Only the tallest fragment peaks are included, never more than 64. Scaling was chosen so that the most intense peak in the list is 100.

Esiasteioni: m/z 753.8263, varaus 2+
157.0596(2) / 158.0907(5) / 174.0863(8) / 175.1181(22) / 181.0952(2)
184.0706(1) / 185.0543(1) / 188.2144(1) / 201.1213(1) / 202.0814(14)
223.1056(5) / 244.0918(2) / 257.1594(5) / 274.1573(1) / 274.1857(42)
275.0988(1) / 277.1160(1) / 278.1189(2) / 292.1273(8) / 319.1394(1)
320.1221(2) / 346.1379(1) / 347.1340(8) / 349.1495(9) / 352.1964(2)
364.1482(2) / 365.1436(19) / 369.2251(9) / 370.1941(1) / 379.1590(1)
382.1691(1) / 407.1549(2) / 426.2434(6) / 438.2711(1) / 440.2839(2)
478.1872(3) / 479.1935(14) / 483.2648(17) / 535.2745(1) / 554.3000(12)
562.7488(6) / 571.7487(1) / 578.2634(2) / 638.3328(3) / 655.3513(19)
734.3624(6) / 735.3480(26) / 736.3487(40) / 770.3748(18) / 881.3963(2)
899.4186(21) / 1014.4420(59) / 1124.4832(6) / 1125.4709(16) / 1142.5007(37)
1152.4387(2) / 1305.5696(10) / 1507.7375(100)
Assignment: NSYQDEDTAGGPPR [99%]
Molecular formula: C61H91N19O26
Calculated mass: 1505.6383 Da
Error: -0.1 ppm
Species: Homo sapiens
Neutral mass: 1505.638 Da
Residues whose order the peaks leave open: N1-S2
Peak annotations: 158.0907: y1-17 | 174.0863: a2 | 175.1181: y1 | 184.0706: b2-18 | 185.0543: b2-17 | 202.0814: b2 | 244.0918: internal QD | 292.1273: internal YQ | 347.1340: b3-18 | 352.1964: y3-17 | 365.1436: b3 | 369.2251: y3 | 379.1590: internal SYQ | 407.1549: internal YQD | 426.2434: y4 | 483.2648: y5 | 554.3000: y6 | 562.7488: y11-18(2+) | 571.7487: y11(2+) | 655.3513: y7 | 770.3748: y8 | 899.4186: y9 | 1014.4420: y10 | 1124.4832: y11-18 | 1125.4709: y11-17 | 1142.5007: y11 | 1305.5696: y12

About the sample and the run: Taxon: Homo sapiens. Experimental condition: strain: HCT116; material: cells; treatment: doxorubicin and biotin; dose: doxorubicin 1 µM; biotin 50 µM; time: 24 h; medium: McCoy's 5A with dialyzed FBS; extract: streptavidin enrichment of biotinylated proteins. Digest: trypsin. The instrument used was Q Exactive. Charge deconvolution was applied to those fragments whose charge was readable.